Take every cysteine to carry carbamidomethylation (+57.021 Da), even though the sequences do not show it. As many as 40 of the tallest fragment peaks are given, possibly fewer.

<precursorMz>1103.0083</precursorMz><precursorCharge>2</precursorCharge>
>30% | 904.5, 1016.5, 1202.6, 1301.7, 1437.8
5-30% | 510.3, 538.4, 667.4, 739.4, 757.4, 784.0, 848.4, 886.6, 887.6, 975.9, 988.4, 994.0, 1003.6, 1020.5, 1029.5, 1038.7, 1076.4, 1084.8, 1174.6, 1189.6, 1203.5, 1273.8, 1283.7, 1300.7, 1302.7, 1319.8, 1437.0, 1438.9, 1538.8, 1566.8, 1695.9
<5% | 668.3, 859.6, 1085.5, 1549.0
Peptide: R[+10.0083]LEEEGYEWVK[+8.0142]EEFGSAE - 0.99
Molecular formula: C85[13C]12H139N17[15N]6O35
Theoretical neutral mass: 2204.0029 Da
Explained intensity: 80%
Source protein: FeS assembly ATPase SufC (sufC, A0A0H3K7Q2)
Protein's organism: Staphylococcus aureus
Stretches of unproven order: R1-E4, G6-Y7, F14-S16
Assignments: {"y5": 510.3, "b4": 538.4, "b5": 667.4, "b5 iso1": 668.3, "b12++": 784.0, "b13++": 848.4, "a7": 859.6, "b7": 887.6, "y8": 904.5, "a8": 988.4, "b16++": 994.0, "y9": 1003.6, "b8": 1016.5, "b17++": 1029.5, "a9": 1174.6, "y10": 1189.6, "b9": 1202.6, "b9 iso1": 1203.5, "b10-H2O": 1283.7, "y11-H2O": 1300.7, "b10": 1301.7, "b10 iso1": 1302.7, "b11": 1437.8, "b11 iso1": 1438.9, "y13": 1538.8, "b12": 1566.8, "b13": 1695.9}

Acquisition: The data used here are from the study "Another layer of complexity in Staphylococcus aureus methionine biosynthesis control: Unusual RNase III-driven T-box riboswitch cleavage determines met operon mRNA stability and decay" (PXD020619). The sample is from Staphylococcus aureus subsp. aureus str. Newman. Conditions of this sample: strain: Newman; material: cells; medium: chemically defined medium without methionine; treatment: methionine addition after methionine deprivation; dose: 10 mM methionine. The digestion used trypsin. The fragment scans are low resolution (about ±0.5 m/z).